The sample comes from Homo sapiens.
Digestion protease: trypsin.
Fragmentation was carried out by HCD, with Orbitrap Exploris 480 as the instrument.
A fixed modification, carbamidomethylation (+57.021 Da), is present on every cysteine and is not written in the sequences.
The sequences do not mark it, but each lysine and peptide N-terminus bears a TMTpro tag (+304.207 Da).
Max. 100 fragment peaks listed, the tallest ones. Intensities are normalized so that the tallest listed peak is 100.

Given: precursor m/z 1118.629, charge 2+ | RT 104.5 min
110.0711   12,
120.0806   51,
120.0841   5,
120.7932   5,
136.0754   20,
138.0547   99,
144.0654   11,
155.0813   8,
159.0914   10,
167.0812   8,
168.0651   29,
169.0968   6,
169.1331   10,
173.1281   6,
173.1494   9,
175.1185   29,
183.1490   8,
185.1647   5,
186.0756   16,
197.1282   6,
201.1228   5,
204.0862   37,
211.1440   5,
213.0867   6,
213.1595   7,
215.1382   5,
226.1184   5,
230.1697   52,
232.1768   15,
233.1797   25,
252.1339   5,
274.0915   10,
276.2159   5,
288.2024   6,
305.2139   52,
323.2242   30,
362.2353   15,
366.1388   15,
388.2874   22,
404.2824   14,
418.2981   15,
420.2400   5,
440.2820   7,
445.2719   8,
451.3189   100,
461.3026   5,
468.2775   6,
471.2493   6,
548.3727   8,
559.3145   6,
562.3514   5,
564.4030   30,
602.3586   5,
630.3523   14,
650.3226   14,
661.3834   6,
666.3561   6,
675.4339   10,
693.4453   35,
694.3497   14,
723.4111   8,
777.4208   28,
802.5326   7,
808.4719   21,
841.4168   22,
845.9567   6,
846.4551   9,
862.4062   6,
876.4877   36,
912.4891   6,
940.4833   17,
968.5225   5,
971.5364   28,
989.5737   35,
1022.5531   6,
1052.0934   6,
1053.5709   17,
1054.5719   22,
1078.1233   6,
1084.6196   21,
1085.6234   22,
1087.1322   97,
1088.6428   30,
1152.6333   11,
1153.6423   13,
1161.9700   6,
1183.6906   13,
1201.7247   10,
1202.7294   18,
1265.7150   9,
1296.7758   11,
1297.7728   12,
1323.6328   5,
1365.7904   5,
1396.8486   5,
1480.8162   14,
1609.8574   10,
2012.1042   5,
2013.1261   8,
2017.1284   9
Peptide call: GM(+15.99)GGAFVLVLYDEIK
Certainty: moderate, 65%
Other contenders: GM(+15.99)GGAFVLVLYDELK (very weak, 30%)
I/L variants: identical fragment masses.
Measured neutral mass: 2235.243 Da
Matched peaks under the best match: 451.32: y1 +K, 564.40: y2 +I, 693.45: y3 +E, 808.47: y4 +D, 971.54: y5 +Y, 1084.62: y6 +L, 1183.69: y7 +V, 1296.78: y8 +L, 362.24: b1 +G, 694.35: b5, 841.42: b6 +F, 940.48: b7 +V, 1053.57: b8 +L, 1152.63: b9 +V, 1265.72: b10 +L, 675.43: y3-H2O, 445.27: b2-CH4SO, 559.31: b4-CH4SO, 630.35: b5-CH4SO, 777.42: b6-CH4SO, 876.49: b7-CH4SO, 989.57: b8-CH4SO, 1088.64: b9-CH4SO, 1201.72: b10-CH4SO, 666.36: a5, 912.49: a7, 120.08: imm. F, 136.08: imm. Y, 305.21: whole tag, 1085.62: y6 13C, 1153.64: b9 13C, 1297.77: y8 13C